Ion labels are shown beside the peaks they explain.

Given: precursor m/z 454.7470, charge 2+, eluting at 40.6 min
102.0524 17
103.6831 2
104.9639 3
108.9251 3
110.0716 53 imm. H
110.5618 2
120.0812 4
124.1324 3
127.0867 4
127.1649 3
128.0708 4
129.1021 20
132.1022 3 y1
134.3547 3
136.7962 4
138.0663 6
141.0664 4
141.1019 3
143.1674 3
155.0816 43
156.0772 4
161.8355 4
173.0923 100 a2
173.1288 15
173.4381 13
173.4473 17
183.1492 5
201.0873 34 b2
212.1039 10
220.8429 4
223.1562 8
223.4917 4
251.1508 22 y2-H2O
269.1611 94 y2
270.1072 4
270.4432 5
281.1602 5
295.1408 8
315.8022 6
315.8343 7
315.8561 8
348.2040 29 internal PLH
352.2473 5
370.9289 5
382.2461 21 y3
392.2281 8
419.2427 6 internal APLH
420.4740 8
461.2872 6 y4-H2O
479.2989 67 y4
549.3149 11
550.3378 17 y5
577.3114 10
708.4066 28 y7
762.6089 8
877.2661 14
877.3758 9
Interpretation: AEGTAPLHI
Conf.: 99%
Could also be: none found
Molecular formula: C40H65N11O13
Calculated monoisotopic mass: 907.4763 Da
Matched intensity: 59%
Cleavages seen: 6 of 8
Source protein: ATP-dependent DNA helicase Q4 (RECQL4, O94761)
Location: 333-341
Observed mass: 907.479 Da
Stretches of unproven order: A1-E2, G3-T4

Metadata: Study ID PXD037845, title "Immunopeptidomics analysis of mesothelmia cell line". The biological material was derived from Homo sapiens. Digestion: none; peptides measured without protease treatment. The measurements were made on Orbitrap Fusion.